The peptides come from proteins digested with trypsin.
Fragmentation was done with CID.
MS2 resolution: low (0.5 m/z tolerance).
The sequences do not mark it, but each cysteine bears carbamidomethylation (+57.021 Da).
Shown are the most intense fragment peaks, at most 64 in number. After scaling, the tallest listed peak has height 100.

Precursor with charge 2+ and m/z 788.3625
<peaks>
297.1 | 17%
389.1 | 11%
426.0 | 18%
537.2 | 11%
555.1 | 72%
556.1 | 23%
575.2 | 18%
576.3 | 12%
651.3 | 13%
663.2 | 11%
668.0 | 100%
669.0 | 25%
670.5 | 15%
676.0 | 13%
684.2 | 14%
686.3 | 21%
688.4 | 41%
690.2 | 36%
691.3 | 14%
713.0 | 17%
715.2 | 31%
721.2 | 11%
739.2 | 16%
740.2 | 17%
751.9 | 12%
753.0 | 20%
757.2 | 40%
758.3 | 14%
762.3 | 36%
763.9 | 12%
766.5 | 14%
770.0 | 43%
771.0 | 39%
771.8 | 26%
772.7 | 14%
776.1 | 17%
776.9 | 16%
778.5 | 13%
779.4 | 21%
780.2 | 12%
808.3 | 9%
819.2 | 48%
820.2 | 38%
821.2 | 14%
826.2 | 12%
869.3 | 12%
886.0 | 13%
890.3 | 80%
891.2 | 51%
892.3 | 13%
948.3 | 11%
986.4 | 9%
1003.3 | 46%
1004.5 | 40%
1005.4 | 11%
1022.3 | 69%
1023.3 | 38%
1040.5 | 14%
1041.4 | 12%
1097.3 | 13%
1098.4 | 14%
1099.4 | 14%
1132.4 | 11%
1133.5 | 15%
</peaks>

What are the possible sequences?
EGQEELAEDWLEK
Est. probability: 0.99

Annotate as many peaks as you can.
389.1 = y(3), 426.0 = b(4)-H2O, 555.1 = b(5)-H2O, 575.2 = y(4), 686.3 = b(6), 690.2 = y(5), 691.3 = y(5) 13C, 739.2 = b(7)-H2O, 740.2 = b(7)-NH3, 757.2 = b(7), 758.3 = b(7) 13C, 779.4 = precursor-H2O++, 819.2 = y(6), 869.3 = b(8)-NH3, 890.3 = y(7), 891.2 = y(7) 13C, 986.4 = y(8)-NH3, 1003.3 = y(8), 1132.4 = y(9)

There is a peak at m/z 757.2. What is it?
At m/z 757.2: b(7), corresponding to the first 7 residues (EGQEELA), charge 1+.

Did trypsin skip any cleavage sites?
Zero missed sites.

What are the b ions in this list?
b6 and b7.

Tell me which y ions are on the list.
y3, y4, y5, y6, y7, y8 and y9.